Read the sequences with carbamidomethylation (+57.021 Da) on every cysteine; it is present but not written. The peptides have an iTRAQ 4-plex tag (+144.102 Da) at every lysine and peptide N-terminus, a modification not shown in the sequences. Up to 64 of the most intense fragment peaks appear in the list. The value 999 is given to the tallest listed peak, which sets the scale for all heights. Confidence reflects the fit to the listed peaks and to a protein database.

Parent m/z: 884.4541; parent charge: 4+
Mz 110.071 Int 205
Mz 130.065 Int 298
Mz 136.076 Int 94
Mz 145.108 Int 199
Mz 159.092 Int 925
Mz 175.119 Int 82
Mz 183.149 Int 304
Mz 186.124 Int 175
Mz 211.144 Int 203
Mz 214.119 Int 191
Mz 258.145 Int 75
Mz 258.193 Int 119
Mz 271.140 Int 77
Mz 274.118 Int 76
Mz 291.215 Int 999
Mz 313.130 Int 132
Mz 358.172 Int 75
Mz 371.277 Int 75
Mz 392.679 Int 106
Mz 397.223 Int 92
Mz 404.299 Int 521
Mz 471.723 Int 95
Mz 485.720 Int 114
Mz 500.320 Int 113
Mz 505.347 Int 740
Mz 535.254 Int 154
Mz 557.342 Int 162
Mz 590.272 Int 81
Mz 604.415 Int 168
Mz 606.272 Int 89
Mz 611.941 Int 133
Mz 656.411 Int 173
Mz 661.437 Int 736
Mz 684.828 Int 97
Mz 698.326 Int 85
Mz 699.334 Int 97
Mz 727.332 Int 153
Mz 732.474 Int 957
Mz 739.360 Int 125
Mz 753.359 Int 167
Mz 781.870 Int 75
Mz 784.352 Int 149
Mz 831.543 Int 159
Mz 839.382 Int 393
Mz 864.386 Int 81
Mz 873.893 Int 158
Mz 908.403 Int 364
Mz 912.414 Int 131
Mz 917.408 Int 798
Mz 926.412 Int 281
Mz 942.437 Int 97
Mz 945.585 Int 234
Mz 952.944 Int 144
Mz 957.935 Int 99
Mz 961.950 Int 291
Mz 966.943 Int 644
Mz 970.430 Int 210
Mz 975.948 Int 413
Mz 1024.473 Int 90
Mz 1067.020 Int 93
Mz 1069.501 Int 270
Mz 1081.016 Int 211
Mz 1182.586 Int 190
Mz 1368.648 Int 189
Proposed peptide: PTSCHGWVLGEHGDSSVPIWSGVNVAGVTLK
Posterior probability: 99%
Precursor mass error: -2.7 ppm
Matched intensity: 80%
Backbone bonds with an ion: 22 of 30
Source protein: L-lactate dehydrogenase C chain (Ldhc, P00342)
Position in protein: 182-212
Species: Mus musculus
Cleavage: one end was not made by the enzyme
Identified fragments: {"291.22": "y1", "732.47": "y6", "159.09": "imm(W)", "917.41": "b16-18(2+)", "505.35": "y3", "661.44": "y5", "966.94": "b17-18(2+)", "404.30": "y2", "975.95": "b17(2+)", "839.38": "b14(2+)", "183.15": "int(PI-28)", "926.41": "b16(2+)", "1069.50": "b8", "945.59": "y8", "1081.02": "b19(2+)", "970.43": "b7", "110.07": "imm(H)", "211.14": "int(PI)", "145.11": "intact tag", "214.12": "int(VN)", "1182.59": "b9", "1368.65": "b11", "186.12": "int(VN-28)", "604.42": "y4", "753.36": "b12(2+)", "831.54": "y7", "873.89": "b15-18(2+)", "535.25": "b8(2+)", "727.33": "b5", "784.35": "b6", "485.72": "b7(2+)", "392.68": "b6(2+)", "699.33": "a5", "942.44": "a7", "684.83": "b11(2+)", "397.22": "int(PIW)", "1024.47": "b18(2+)", "590.27": "b4", "271.14": "int(GVN)", "274.12": "int(WS)", "358.17": "int(SGVN)", "781.87": "b13(2+)", "258.15": "int(GVT)"}

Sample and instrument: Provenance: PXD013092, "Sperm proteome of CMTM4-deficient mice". Sample origin: Mus musculus. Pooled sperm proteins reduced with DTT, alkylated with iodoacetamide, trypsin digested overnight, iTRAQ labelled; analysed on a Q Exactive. Sample conditions: material: sperm; itraq mix: Cmtm4 knockout and wild type. Digested with trypsin. MS/MS acquired on Q Exactive.